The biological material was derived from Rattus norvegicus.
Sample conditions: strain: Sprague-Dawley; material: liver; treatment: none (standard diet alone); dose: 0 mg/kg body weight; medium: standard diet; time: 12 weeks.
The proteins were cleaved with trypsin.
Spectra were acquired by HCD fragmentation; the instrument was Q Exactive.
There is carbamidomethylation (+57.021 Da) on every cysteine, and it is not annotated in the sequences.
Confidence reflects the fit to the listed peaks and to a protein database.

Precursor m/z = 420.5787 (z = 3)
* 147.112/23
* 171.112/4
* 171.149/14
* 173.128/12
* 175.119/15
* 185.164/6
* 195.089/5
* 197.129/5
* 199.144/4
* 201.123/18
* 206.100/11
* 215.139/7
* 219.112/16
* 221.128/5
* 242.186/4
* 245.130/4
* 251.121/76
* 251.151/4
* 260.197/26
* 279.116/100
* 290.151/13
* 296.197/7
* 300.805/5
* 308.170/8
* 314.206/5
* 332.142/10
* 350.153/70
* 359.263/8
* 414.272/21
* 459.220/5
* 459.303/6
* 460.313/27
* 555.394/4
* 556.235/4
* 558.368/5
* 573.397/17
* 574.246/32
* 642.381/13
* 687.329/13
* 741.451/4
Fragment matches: 147.11 = y1, 260.20 = y2, 359.26 = y3, 460.31 = y4, 573.40 = y5, 459.22 = b4, 574.25 = b5, 687.33 = b6, 242.19 = y2-H2O, 556.24 = b5-H2O, 279.12 = b5-NH3^2, 173.13 = TV-CO internal, 197.13 = LT-H2O internal, 201.12 = TV internal, 215.14 = LT internal, 296.20 = LTV-H2O internal, 314.21 = LTV internal
Proposed peptide: KQSDDILTVLK
Probability correct: 99%
Chemical formula: C55H98N14O19; Share of listed intensity explained: 49%; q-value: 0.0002; From protein: IQ motif containing GTPase activating protein 2 (Iqgap2, A0A8I6AM38); Organism: Rattus norvegicus; Observed mass: 1258.714 Da; Stretches of unproven order: K1-D4